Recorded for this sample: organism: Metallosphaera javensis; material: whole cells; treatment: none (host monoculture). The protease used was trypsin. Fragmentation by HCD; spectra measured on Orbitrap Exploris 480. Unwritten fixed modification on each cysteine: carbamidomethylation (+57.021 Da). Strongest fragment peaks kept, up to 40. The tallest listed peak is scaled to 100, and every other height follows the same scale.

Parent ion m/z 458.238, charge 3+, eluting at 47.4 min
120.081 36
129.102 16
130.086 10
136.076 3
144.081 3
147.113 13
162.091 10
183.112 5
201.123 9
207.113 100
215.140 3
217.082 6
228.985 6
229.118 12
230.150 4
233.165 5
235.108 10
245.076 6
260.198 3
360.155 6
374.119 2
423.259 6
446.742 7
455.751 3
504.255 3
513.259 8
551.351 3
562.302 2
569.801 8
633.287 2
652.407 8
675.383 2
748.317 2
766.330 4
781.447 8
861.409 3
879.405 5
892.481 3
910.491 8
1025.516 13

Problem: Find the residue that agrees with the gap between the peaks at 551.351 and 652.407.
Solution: The match is threonine (T): gap 101.056, residue mass 101.048.

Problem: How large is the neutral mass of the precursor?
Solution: That works out to 1371.692 Da: (m/z − 1.00728) × 3.

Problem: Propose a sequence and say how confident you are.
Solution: SFLDEETKYLK (99%)

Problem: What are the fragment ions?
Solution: 207.11 -> a2, 120.08 -> imm. F, 129.10 -> y1-H2O, 147.11 -> y1, 1025.52 -> y8, 229.12 -> internal-LD, 235.11 -> b2, 130.09 -> y1-NH3, 201.12 -> internal-LD-CO, 781.45 -> y6, 652.41 -> y5, 910.49 -> y7, 513.26 -> y8 2+, 569.80 -> y9 2+, 446.74 -> y7-H2O 2+, 217.08 -> internal-DE-CO, 245.08 -> internal-DE, 423.26 -> y3, 230.15 -> internal-TK, 455.75 -> y7 2+, 260.20 -> y2, 892.48 -> y7-H2O, 136.08 -> imm. Y, 504.26 -> y8-H2O 2+, 551.35 -> y4, 374.12 -> internal-DEE

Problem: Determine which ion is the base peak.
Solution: You are looking at a2 at m/z 207.113, which corresponds to the first 2 residues (SF), charge 1+, minus CO.

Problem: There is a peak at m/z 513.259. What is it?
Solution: At m/z 513.259 the ion is y8 2+, which denotes the last 8 residues (DEETKYLK), charge 2+.

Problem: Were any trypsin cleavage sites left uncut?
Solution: 1 (after K8).

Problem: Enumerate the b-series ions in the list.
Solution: b2.